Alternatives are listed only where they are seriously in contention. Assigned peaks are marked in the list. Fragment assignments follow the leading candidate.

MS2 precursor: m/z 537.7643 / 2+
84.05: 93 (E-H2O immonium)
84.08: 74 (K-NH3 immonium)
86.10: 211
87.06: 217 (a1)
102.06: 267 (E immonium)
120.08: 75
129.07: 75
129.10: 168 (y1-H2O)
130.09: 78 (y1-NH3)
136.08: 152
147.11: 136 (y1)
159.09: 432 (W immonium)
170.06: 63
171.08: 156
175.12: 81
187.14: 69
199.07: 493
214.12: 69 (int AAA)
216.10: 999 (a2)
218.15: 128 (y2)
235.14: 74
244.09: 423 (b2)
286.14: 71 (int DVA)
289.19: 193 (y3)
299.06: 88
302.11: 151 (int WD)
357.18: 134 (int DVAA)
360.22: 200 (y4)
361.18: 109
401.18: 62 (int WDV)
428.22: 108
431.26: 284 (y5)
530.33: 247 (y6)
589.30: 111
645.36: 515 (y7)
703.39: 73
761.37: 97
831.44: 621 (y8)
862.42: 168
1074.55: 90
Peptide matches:
- [+57.0215]-GEWDVAAAAK | toss-up, 55%
- GE[+57.0215]WDVAAAAK | long shot, 15%
The peaks do not settle the modification site.

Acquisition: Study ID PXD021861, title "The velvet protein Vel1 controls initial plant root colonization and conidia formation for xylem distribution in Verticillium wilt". Organism of origin: Verticillium dahliae JR2. Sample conditions: strain: JR2; material: mycelium; medium: potato dextrose medium; time: 72 h growth; extract: GFP-Trap affinity pull-down. The peptides come from proteins digested with trypsin. Spectra from Q Exactive HF. Note that fragments of known charge are reported as if singly charged.